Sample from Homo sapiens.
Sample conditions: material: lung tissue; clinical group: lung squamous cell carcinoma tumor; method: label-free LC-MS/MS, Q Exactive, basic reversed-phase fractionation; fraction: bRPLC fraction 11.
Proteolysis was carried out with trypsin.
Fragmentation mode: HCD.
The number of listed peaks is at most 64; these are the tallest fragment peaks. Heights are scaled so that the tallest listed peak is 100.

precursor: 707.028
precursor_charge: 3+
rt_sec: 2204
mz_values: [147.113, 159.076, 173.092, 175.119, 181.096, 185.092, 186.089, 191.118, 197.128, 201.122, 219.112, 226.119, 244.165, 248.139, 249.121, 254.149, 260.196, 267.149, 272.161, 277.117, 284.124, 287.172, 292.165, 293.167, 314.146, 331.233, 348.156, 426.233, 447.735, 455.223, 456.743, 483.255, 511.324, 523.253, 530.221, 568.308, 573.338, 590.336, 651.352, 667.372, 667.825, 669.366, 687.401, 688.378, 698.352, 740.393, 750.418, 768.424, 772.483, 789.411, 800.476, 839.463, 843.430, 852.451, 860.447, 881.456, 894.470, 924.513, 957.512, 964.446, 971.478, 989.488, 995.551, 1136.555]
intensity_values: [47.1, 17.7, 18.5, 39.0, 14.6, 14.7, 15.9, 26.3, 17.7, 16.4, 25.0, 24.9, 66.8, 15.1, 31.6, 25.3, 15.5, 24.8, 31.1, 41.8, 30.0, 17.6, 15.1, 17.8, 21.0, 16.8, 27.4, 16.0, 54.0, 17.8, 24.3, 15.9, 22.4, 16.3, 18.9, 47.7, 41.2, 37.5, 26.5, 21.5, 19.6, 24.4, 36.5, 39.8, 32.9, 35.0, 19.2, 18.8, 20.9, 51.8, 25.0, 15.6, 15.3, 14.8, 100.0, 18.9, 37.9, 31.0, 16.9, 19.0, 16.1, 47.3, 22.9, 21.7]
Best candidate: [Carbamyl]-TVKGPDGLTAFEATDNQAIK
Certainty: 0.99
Bond coverage: 10 of 19 | Precursor neutral mass: 2118.062 Da | Residues whose order the peaks leave open: T1-G7, L8-T9, T14-D15, N16-Q17
Labelled peaks: y1 at 147.113 | b2-H2O at 226.119 | internal GLT-H2O at 254.149 | y2 at 260.196 | internal GLT at 272.161 | y5 2+ at 287.172 | internal NQA at 314.146 | y3 at 331.233 | internal AFE at 348.156 | b9-H2O 2+ at 447.735 | b9 2+ at 456.743 | b10-H2O 2+ at 483.255 | y5 at 573.338 | b7 at 698.352 | y7 at 789.411 | y8-NH3 at 843.430 | y8 at 860.447 | b9-H2O at 894.470 | y9-H2O at 971.478 | y9 at 989.488 | y10 at 1136.555